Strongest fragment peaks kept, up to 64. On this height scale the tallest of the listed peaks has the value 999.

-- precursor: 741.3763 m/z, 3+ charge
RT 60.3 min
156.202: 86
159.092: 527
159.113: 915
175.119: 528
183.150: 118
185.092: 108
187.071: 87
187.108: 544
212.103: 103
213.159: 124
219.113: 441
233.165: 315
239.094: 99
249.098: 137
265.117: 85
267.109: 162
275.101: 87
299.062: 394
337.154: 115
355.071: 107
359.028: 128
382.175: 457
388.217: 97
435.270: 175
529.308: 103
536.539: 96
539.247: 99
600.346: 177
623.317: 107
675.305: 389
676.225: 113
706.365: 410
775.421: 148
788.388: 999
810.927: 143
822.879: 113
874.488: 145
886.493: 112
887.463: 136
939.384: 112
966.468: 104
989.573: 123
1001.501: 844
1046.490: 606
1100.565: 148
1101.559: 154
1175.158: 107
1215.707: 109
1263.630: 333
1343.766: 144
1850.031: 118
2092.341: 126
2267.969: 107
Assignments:
* 175.119 = y1 +R
* 675.305 = y5
* 788.388 = y6 +L
* 887.463 = y7 +V
* 1001.501 = y8 +N
* 1100.565 = y9 +V
* 1263.630 = y10 +Y
* 623.317 = y10-18(2+)
* 382.175 = int. AFY
* 1101.559 = y9 M+1
Leading candidate: (carb)-NVTQVRAFYVNVLNEEQR - fairly high
Mods: carbamylation on the N-terminus | Chemical formula: C96H152N30O31 | Error: -7.6 ppm | Bond coverage: 7 of 17 | From protein: Catalase (CAT, P04040) | Organism: Homo sapiens | Order taken from the database: N1-F8, N14-Q17

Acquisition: Organism(s): Homo sapiens. Recorded for this sample: strain: primary adipose-derived stem cells; medium: StemPro E8 serum- and albumin-free medium; time: 24 h preconditioning; method: nanoUPLC C18 reversed phase, Q Exactive Plus, positive mode, label-free. Fragmentation type: HCD.